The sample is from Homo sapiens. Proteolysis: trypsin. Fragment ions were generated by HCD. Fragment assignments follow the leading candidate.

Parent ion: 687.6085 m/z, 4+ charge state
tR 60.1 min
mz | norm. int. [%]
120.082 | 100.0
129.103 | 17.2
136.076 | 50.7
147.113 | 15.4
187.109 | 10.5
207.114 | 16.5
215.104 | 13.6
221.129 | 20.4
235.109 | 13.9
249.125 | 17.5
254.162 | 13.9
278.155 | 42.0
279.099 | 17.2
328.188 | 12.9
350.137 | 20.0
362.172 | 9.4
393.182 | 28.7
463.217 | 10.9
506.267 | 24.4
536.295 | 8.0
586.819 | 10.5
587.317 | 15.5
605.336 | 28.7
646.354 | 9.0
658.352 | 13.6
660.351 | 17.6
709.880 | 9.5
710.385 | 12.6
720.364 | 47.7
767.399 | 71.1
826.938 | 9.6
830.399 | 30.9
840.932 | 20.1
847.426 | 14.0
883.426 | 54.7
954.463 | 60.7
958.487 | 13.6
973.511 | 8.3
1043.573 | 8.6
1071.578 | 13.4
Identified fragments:
147.11	y1 +K
278.16	y2 +M
393.18	y3 +D
506.27	y4 +L
605.34	y5 +V
720.36	y6 +D
883.43	y7 +Y
954.46	y8 +A
254.16	b2 +RP
587.32	b4 +WF
658.35	b5 +A
830.40	b7 +GD
958.49	b8 +K
1071.58	b9 +I
536.30	b9++
586.82	b10++ +T
660.35	b11++ +F
709.88	b12++ +V
767.40	b13++ +D
840.93	b14++ +F
129.10	y1-H2O
187.11	internal VD-CO
207.11	internal AY-CO
215.10	internal VD
221.13	internal TF-CO
235.11	internal AY
249.13	internal TF
279.10	internal YD
328.19	internal DVL
350.14	internal AYD
362.17	internal FVD
120.08	imm. F
136.08	imm. Y
710.39	b12++ isotope
Best match: RPWFAGDKITFVDFLAYDVLDMK
Probability correct: 0.99
Modified residues: none
Precursor mass error: +8.0 ppm
Explained intensity: 94%
From protein: Glutathione S-transferase Mu 5 (GSTM5, P46439)
Species: Homo sapiens